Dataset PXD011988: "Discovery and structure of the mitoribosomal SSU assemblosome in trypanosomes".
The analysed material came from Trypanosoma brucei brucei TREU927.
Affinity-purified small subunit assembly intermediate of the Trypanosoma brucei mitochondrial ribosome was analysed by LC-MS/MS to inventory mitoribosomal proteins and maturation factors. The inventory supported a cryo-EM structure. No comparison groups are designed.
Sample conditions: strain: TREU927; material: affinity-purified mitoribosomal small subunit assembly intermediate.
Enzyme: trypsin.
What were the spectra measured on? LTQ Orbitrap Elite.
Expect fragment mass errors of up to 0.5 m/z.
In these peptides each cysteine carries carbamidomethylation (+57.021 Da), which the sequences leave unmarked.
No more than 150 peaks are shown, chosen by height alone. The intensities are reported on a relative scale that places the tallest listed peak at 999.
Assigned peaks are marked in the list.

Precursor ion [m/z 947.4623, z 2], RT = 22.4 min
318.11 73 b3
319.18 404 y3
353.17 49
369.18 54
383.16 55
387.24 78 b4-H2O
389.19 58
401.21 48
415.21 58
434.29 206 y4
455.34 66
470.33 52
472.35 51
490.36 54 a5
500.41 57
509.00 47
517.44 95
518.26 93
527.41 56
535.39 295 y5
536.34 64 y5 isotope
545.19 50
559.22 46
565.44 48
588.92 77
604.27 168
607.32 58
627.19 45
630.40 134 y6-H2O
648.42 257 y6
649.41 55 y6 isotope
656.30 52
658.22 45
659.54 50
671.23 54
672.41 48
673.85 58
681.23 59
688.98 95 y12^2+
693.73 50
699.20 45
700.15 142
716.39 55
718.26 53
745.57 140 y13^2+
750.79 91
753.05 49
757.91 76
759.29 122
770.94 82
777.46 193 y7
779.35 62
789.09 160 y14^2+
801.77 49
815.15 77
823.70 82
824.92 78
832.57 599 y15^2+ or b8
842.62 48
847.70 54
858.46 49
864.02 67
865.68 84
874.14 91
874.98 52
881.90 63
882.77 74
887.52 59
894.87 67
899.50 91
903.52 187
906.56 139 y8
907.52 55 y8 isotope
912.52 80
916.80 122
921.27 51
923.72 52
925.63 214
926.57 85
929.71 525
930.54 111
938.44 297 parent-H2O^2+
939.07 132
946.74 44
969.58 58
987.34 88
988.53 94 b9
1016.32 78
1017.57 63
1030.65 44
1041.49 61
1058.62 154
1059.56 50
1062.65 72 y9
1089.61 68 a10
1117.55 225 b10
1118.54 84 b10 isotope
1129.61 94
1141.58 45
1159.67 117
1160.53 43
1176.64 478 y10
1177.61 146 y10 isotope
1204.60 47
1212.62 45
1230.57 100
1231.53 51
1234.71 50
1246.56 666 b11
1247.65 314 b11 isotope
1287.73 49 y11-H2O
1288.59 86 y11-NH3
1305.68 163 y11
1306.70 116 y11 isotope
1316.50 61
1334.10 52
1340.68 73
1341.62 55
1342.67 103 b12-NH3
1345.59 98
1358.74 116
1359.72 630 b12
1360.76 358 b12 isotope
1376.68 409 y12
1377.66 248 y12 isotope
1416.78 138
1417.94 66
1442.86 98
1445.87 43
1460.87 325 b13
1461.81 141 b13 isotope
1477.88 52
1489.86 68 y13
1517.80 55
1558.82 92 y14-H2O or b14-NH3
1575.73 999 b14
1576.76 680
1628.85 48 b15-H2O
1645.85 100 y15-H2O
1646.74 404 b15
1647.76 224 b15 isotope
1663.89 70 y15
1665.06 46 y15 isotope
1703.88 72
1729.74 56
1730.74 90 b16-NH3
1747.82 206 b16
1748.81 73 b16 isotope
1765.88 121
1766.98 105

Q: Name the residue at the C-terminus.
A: Lysine, symbol K.

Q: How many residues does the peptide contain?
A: Its length is 17 residues.

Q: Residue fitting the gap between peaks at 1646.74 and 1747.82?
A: Peak-to-peak difference 101.08; matches threonine (T), residue mass 101.05.

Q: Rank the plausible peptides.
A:
#1 MVSSIAENREELTDATK	99%

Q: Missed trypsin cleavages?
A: 1 missed: after R9.

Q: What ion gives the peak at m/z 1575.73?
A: What appears at m/z 1575.73 is b14, namely the first 14 residues (MVSSIAENREELTD), charge 1+.

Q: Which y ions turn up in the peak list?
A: y3, y4, y5, y6, y7, y8, y9, y10, y11, y12, y13, y14 and y15.